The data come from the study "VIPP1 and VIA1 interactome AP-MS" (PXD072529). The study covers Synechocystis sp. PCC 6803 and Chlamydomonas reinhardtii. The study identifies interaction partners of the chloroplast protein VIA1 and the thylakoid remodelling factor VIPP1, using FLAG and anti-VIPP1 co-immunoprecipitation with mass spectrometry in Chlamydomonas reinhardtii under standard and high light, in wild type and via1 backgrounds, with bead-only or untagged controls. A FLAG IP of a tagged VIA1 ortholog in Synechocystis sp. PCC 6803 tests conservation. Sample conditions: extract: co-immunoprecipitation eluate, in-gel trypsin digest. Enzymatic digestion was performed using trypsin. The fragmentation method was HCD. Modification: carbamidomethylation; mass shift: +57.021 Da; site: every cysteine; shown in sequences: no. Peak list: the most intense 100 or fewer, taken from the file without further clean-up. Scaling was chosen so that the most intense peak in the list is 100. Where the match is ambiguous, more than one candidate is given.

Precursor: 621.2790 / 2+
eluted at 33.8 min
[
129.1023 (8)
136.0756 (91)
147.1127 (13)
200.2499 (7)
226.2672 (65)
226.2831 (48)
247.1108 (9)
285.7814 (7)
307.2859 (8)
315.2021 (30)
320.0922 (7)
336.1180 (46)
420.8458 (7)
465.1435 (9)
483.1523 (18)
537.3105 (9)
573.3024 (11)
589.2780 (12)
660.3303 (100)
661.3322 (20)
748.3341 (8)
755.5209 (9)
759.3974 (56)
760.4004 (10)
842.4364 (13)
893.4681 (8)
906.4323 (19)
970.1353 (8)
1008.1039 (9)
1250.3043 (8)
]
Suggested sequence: DGYM[+15.9949]VSSGNPAK (99%)
Error: +3.3 ppm
Explained intensity: 69%
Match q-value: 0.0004
Species: Chlamydomonas reinhardtii
Measured neutral mass: 1240.543 Da
Residues the ladder does not order: D1-Y3, S7-N9, P10-A11
Ions assigned:
mz,ion
660.3303,y7
136.0756,imm. Y
759.3974,y8
336.1180,b3
315.2021,y3
661.3322,y7 isotope
906.4323,y9
483.1523,b4
147.1127,y1
842.4364,y9-64
589.2780,p-64^2
573.3024,y6
760.4004,y8 isotope
465.1435,b4-18
247.1108,internal M[+15.9949]V
129.1023,y1-18